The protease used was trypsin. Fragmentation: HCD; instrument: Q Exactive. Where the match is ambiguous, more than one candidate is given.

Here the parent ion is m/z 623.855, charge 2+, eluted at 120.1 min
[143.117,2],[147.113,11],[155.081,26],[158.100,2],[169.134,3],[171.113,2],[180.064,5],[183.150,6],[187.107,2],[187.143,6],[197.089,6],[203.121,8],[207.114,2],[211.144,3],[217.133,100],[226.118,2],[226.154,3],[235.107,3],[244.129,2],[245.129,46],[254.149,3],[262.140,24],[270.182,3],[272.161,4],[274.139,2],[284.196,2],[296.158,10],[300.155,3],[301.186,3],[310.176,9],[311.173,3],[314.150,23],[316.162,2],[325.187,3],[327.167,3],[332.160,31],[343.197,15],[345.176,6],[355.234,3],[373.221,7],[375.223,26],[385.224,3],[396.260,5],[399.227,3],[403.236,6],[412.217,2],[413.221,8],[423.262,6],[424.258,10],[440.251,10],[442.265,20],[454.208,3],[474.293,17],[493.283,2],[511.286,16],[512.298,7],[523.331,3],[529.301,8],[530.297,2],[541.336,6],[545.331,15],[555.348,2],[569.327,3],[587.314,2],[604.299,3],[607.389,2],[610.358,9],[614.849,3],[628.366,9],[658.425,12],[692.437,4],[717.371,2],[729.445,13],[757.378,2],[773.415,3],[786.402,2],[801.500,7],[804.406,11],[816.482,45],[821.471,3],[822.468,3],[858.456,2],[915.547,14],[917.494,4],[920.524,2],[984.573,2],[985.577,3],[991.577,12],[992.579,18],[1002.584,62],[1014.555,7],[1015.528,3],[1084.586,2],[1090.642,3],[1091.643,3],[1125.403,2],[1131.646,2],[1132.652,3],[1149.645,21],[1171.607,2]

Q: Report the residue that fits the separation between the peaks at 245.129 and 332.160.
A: Here the gap is 87.031, a match for serine (S) with its residue mass of 87.032.

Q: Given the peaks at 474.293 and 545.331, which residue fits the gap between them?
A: Peak-to-peak difference 71.038; matches alanine (A), residue mass 71.037.

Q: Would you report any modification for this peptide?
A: No modification to report.

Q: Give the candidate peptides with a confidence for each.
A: PFSVSALAVIDK (confidence 99%)

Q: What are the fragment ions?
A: {"217.133": "a2", "1002.584": "y10", "245.129": "b2", "816.482": "y8", "332.160": "b3", "375.223": "y3", "262.140": "y2", "314.150": "b3-H2O", "1149.645": "y11", "474.293": "y4", "343.197": "internal-SALA", "545.331": "y5", "915.547": "y9", "729.445": "y7", "147.113": "y1", "413.221": "b4-H2O", "345.176": "internal-SVSA", "272.161": "internal-SAL", "773.415": "b8", "254.149": "internal-SAL-H2O", "614.849": "precursor-H2O++", "355.234": "internal-ALAV", "399.227": "internal-AVID", "985.577": "b10", "235.107": "internal-FS", "1132.652": "y11-H2O isotope", "187.107": "internal-SV", "984.573": "y10-H2O", "244.129": "y2-H2O", "171.113": "internal-AV", "493.283": "y10-NH3++", "284.196": "internal-LAV", "207.114": "internal-FS-CO", "1131.646": "y11-H2O", "143.117": "internal-AV-CO", "274.139": "internal-SVS"}